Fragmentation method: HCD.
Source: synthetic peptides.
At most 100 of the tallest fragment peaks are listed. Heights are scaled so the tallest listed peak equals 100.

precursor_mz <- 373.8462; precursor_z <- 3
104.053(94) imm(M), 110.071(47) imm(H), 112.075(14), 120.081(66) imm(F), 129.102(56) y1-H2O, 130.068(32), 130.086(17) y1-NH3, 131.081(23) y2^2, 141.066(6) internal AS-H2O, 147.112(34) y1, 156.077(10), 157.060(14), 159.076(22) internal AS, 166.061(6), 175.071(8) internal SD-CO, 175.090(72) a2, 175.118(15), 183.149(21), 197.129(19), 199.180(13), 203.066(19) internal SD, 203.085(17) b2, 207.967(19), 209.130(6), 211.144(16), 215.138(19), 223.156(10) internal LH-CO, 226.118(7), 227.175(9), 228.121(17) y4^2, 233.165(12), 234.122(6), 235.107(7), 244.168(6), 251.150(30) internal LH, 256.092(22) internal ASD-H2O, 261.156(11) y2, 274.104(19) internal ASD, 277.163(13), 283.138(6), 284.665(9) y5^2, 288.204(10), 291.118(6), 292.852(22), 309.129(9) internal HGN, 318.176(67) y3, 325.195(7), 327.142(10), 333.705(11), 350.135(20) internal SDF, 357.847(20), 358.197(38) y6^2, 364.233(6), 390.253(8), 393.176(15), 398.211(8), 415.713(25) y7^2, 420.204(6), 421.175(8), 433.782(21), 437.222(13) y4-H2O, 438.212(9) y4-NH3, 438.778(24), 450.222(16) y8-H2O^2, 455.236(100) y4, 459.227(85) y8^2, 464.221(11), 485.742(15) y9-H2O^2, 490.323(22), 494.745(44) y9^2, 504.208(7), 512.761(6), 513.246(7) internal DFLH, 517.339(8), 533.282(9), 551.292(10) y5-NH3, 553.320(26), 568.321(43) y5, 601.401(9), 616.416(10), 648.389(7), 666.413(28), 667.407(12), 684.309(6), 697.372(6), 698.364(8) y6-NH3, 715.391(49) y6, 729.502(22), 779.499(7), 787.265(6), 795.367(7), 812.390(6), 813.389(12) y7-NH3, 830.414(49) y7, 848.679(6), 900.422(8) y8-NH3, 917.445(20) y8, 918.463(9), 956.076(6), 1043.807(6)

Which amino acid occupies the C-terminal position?
Lysine, written K.

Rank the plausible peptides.
MASDFLHGNK
P(correct): 0.99

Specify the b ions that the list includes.
b2.

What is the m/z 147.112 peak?
m/z: 147.112 | Ion: y1 | Description: the last residue (K), charge 1+